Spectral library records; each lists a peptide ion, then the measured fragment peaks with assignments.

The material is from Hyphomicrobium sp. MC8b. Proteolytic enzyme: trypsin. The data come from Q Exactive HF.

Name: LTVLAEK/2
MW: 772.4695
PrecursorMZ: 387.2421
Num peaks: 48
70.066 4
72.081 18 Imm-V
74.061 2 Imm-T
84.081 9 Imm-K-NH3
86.097 100 Imm-L/I
120.081 28
120.090 1
125.108 5
127.087 1
129.102 15 y1-H2O
130.086 8 y1-NH3
142.123 16
147.113 17 y1
152.107 8
157.134 3 int LA-CO
158.093 1
159.442 1
169.133 4
173.092 2 int AE-CO
173.129 9 int TV-CO
175.119 6
183.113 2 int TV-H2O
185.128 7 int LA
185.165 9 int VL-CO
187.144 18 a2
197.129 6 b2-H2O
201.087 4 int AE
201.123 12 int TV
213.159 10 int VL
214.270 2
215.139 5 b2
233.164 2
240.133 2
258.145 17 y2-H2O
260.018 1
276.155 14 y2
284.197 5 int VLA
296.195 2 b3-H2O
305.926 1
314.172 3 int LAE
314.208 6 b3
324.193 1
347.193 20 y3
385.248 2 int TVLA
451.736 1
460.278 12 y4
559.348 6 y5
660.388 7 y6
Assignment confidence: high, 99%

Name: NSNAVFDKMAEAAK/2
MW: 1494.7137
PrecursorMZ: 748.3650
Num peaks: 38
110.071 56
120.081 13 Imm-F
129.102 84 y1-H2O
130.086 40 y1-NH3
147.113 51 y1
174.088 17 a2
175.118 14
186.087 26 int NA
200.139 9 y2-H2O
202.082 100 b2
212.708 35
218.150 30 y2
289.187 17 y3
298.116 9 b3-H2O
299.097 11 b3-NH3
305.134 9
316.123 51 b3
370.135 16 b4-NH3
387.161 78 b4
441.212 16
486.235 13 b5
489.268 16 y5
505.757 9 y9++
506.235 14
534.229 9
599.258 14
607.305 14
617.271 10
620.310 15 y6
635.289 12
730.354 10
744.375 10
793.353 13
863.433 28 y8
864.409 14
1010.507 68 y9
1109.568 14 y10
1180.604 11 y11
Assignment confidence: high, 99%

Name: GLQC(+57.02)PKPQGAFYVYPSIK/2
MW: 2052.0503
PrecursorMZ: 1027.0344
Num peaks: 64
143.118 17 a2
146.092 8
147.113 15 y1
157.097 7 int PS-CO
167.081 14 int PS-H2O
171.113 16 b2
185.092 18 int PS
213.087 3
226.118 7 int PQ
226.155 74 int PK
260.196 18 y2
280.166 19 int PSI-H2O
289.096 13 int QC(+57.02)
298.176 11 int PSI
299.171 32 b3
311.138 5 int FY
316.198 11
329.218 5 y3-H2O
330.146 8 int YPS-H2O
347.228 14 y3
348.155 8 int YPS
354.176 12 int PQGA
357.214 5
386.188 17 int C(+57.02)PK
426.270 12 y4-H2O
444.281 100 y4
459.204 12 b4
501.246 3 int PQGAF
519.263 10 b10++
579.319 10
589.333 8 y5-H2O
592.798 6 b11++
607.345 34 y5
636.316 7
647.285 3
664.315 10
685.361 5 y12++
706.413 8 y6
726.393 8
735.381 7
739.357 3
746.355 3
763.378 18
869.472 7 y7
889.453 11
898.445 3
909.444 5
926.447 13
988.524 16
1016.547 6 y8
1037.520 11 b10
1144.604 9 y10
1151.592 19
1184.592 19 b11
1312.612 6
1319.651 3 a12
1347.650 13 b12
1348.628 9
1369.716 42 y12
1418.724 5 a13
1446.717 18 b13
1581.756 6
1594.859 17 y14
1609.785 18 b14
Assignment confidence: high, 99%